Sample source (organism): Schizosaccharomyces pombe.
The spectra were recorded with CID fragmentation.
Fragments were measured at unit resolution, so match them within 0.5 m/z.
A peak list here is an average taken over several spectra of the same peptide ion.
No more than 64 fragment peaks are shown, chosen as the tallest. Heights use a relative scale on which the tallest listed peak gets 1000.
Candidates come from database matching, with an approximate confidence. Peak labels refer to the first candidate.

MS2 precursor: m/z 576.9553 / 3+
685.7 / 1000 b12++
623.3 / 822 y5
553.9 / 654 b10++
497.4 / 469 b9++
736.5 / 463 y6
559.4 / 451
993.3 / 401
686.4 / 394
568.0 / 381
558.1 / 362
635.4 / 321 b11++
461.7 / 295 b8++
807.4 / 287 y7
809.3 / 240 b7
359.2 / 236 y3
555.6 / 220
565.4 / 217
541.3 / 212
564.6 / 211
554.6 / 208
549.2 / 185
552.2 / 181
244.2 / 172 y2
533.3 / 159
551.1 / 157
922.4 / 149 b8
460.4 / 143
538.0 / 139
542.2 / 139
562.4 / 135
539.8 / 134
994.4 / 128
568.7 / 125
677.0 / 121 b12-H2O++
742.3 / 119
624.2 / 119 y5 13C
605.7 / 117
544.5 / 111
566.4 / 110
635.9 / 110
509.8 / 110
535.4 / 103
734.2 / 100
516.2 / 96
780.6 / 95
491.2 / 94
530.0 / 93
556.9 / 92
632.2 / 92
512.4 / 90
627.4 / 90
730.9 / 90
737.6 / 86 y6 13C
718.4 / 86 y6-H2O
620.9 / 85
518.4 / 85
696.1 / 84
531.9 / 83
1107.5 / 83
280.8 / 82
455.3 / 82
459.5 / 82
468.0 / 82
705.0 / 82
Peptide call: YC(cam)DVTGLLAIYTDPK, 99%
Molecular formula: C78H121N17O25S; Calculated mass: 1727.8440 Da; Share of listed intensity explained: 43%; Cleavages seen: 7 of 14; From protein: Chromatin-remodeling complex subunit ies6 (ies6, Q9UTE8); Organism: Schizosaccharomyces pombe; Residues whose order the peaks leave open: Y1-L7, P14-K15